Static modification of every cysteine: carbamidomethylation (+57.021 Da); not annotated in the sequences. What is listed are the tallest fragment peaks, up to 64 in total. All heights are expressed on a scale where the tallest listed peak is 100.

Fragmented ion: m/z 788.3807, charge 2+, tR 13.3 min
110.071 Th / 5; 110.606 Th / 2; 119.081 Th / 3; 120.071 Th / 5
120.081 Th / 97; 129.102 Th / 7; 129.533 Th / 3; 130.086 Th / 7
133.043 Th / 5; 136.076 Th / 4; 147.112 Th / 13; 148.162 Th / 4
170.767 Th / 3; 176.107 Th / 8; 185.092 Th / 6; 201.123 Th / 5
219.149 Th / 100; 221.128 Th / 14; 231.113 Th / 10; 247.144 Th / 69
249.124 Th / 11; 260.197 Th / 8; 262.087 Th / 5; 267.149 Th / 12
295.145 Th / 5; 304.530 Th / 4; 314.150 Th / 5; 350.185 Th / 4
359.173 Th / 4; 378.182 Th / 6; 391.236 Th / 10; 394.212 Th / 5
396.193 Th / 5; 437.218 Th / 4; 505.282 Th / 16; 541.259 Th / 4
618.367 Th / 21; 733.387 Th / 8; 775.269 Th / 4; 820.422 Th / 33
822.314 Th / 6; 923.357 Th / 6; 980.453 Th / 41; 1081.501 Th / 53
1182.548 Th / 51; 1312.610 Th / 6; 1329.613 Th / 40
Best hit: VFFTTCSDLNMLK (almost certain)
Elemental formula: C70H110N16O21S2
Matched intensity: 88%
Backbone bonds with an ion: 11 of 12
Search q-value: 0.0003
Neutral mass: 1574.747 Da
Residues whose order the peaks leave open: V1-F2
Fragment ions: a2 = 219.149, F immonium = 120.081, b2 = 247.144, y9 = 1081.501, y10 = 1182.548, y8 = 980.453, y11 = 1329.613, y7 = 820.422, y5 = 618.367, y4 = 505.282, FT-CO internal = 221.128, y1 = 147.112, FF-CO internal = 267.149, FT internal = 249.124, FT-H2O internal = 231.113, y3 = 391.236, y6 = 733.387, y2 = 260.197, y1-NH3 = 130.086, y1-H2O = 129.102, FFT-H2O internal = 378.182, b3 = 394.212, FF internal = 295.145, TC internal = 262.087, C(cam) immonium = 133.043, FFT internal = 396.193, LNM internal = 359.173, y9(2+) = 541.259

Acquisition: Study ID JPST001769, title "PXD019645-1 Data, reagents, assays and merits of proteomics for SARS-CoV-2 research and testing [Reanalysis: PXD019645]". Protein digestion was performed with trypsin. Data acquired on Orbitrap Fusion Lumos.